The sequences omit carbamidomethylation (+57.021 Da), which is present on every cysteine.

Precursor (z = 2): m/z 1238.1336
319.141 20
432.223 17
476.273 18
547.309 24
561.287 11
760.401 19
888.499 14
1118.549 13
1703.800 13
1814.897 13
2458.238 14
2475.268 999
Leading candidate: no peptide assigned

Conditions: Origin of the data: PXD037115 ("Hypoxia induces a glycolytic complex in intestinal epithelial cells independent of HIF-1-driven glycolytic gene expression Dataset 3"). The sample analysed here came from Homo sapiens. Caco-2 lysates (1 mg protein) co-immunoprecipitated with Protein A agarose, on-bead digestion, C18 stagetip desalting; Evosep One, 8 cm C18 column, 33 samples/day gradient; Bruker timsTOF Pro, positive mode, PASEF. Experimental condition: strain: Caco-2; material: cells. The enzyme used for digestion was trypsin. Peaks come from MaxQuant's processed lists, in which most multiply charged fragments are given as 1+.